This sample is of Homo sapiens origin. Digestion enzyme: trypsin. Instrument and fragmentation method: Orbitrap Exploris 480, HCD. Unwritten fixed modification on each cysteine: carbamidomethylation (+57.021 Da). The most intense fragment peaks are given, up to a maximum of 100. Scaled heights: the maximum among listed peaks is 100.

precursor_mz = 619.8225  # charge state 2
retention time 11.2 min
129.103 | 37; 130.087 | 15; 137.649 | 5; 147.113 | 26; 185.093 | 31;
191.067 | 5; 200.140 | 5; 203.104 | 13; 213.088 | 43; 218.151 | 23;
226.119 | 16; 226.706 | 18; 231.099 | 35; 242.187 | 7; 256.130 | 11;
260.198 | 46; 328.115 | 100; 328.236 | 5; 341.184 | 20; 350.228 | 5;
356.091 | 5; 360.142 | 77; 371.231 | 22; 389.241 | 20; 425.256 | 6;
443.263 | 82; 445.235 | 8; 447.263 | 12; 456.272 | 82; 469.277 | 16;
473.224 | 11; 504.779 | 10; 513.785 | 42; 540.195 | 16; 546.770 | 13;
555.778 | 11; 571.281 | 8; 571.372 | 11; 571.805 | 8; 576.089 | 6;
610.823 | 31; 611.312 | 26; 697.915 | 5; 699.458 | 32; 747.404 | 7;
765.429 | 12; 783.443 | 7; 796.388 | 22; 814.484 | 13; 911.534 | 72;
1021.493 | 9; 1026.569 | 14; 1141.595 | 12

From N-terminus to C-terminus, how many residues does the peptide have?
It contains 11 residues.

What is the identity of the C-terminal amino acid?
That is lysine (K).

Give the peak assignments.
y1 +K (147.113), y2 +A (218.151), y4 +PQ (443.263), y6 +KK (699.458), y6²⁺ (350.228), y7 +D (814.484), y8 +P (911.534), y8²⁺ (456.272), y9 +D (1026.569), y9²⁺ (513.785), y10 +D (1141.595), b2 +PD (213.088), b3 +D (328.115), b5 +PD (540.195), b7 +KK (796.388), b9 +PQ (1021.493), b10²⁺ +A (546.770), y1-H2O (129.103), y1-NH3 (130.087), y2-H2O (200.140), y8-H2O²⁺ (447.263), y9-H2O²⁺ (504.779), a2 (185.093), precursor-H2O²⁺ (610.823), precursor-NH3²⁺ (611.312), internal PQ (226.119), internal PDK (341.184), internal PDKK (469.277)

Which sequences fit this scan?
PDDPDKKPQAK - 0.99

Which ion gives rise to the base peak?
The peak at m/z 328.115 belongs to b3, i.e. the first 3 residues (PDD), charge 1+.

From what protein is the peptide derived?
Chromodomain-helicase-DNA-binding protein 1 (CHD1, O14646), residues 1290 to 1300.

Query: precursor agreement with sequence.
Using the theoretical m/z of 619.8224, one obtains an error of +0.1 ppm.